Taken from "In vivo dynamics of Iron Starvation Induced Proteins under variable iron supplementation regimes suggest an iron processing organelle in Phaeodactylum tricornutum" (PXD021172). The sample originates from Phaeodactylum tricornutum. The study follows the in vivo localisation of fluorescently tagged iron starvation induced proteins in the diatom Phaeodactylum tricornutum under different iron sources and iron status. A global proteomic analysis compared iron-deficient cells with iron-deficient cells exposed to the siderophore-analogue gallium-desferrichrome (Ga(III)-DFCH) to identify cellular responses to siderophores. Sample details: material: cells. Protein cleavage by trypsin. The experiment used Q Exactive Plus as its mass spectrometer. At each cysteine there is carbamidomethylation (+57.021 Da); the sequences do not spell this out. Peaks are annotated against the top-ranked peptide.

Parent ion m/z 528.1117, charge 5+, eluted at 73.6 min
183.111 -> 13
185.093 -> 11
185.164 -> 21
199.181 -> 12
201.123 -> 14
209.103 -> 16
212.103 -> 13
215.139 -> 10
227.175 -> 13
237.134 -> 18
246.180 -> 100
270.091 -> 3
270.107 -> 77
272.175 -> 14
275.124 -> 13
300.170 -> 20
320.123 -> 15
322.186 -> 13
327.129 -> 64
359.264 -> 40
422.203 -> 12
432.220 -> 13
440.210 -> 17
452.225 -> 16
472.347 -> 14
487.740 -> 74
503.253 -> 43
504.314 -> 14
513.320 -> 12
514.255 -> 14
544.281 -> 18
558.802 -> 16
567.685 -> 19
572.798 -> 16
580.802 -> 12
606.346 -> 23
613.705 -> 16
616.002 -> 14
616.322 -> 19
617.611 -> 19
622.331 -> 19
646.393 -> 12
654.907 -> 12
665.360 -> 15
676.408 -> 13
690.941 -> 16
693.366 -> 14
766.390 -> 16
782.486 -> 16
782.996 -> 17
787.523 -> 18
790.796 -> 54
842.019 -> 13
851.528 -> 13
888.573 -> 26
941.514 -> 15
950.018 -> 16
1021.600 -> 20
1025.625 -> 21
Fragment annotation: 246.18 (y2) | 359.26 (y3) | 472.35 (y4) | 787.52 (y7) | 888.57 (y8) | 1025.63 (y9) | 513.32 (y9^2+) | 654.91 (y12^2+) | 782.49 (y15^2+) | 567.69 (y16^3+) | 646.39 (y18^3+) | 440.21 (b5) | 572.80 (b11^2+) | 504.31 (y9-H2O^2+) | 842.02 (y16-H2O^2+) | 422.20 (b5-H2O) | 212.10 (int. GPG) | 270.11 (int. PGD) | 320.12 (int. GDF) | 322.19 (int. HAI) | 327.13 (int. GPGD)
Candidates, best first:
#1 IGPGDFLVHHAIALGLHTTTLILVK | 98%
Modifications: none | Elemental formula: C124H202N32O31 | Theoretical neutral mass: 2635.5214 Da | Precursor error: +0.3 ppm | Share of listed intensity explained: 44% | Backbone bonds with an ion: 12 of 24 | Species: Phaeodactylum tricornutum | Measured neutral mass: 2635.522 Da | Stretches of unproven order: I1-D5, F6-L7, V8-H9, I12-A13, L14-L16, T19-L21, V24-K25